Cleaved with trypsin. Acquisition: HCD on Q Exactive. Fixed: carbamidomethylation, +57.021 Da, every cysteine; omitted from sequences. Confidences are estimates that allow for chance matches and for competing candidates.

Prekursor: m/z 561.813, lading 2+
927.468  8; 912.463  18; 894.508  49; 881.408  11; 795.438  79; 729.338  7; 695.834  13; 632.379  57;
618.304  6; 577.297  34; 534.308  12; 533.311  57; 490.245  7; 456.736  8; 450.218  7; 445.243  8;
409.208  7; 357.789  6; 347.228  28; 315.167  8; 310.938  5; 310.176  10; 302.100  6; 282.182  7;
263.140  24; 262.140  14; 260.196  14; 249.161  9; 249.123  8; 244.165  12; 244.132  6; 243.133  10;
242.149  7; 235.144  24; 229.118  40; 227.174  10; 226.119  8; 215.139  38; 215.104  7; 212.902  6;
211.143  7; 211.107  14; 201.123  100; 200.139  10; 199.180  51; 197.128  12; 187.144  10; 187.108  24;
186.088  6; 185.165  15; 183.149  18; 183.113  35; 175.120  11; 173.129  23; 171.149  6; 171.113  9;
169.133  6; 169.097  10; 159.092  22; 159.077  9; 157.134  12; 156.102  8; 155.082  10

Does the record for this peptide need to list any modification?
Modifications to report: none.

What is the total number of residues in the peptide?
The peptide is 9 residues long.

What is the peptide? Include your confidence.
* EVVYVWSLK: high

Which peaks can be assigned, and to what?
260.196 -> y2 +LK | 347.228 -> y3 +S | 533.311 -> y4 +W | 632.379 -> y5 +V | 795.438 -> y6 +Y | 894.508 -> y7 +V | 229.118 -> b2 +EV | 211.107 -> b2-H2O | 310.176 -> b3-H2O | 201.123 -> a2 | 235.144 -> VY-CO internal | 263.140 -> VY internal | 159.092 -> W immonium

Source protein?
PpiC domain-containing protein (aq_592, O66854), residues 220 to 228.

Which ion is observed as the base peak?
mz=201.123; ion=a2; description=the first 2 residues (EV), charge 1+, minus CO

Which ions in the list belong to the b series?
b2.